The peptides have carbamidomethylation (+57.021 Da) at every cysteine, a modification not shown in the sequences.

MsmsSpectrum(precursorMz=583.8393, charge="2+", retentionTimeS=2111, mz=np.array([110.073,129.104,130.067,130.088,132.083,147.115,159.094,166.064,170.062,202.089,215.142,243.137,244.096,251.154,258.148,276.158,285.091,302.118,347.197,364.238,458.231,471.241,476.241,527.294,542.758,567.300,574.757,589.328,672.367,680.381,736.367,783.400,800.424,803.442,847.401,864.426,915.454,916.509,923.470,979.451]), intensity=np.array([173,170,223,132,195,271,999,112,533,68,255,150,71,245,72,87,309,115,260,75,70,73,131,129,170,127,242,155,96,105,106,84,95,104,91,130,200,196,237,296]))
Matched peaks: [(147.115, "y1"), (347.197, "y3"), (803.442, "y8"), (527.294, "y10++"), (251.154, "b2"), (364.238, "b3"), (129.104, "y1-H2O"), (130.088, "y1-NH3"), (110.073, "immonium H")]
ID: IHLGTGQIEAK - 0.80; IHLGTGQIAEK - 0.15
These differ by one swap of neighbours.
Neutral mass: 1165.664 Da
Probably co-isolated: WDQM[Oxidation]LEAEK [z=2] - y2 276.158, b2 302.118, y4 476.241, y5 589.328, y6 736.367, y7 864.426, y8 979.451

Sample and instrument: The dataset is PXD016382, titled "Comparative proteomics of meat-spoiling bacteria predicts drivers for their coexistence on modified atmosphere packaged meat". Conditions of this sample: material: bacterial cells; medium: meat simulation medium; time: exponential growth phase. The digestion used trypsin. Mass spectrometer Q Exactive HF-X, fragmentation HCD.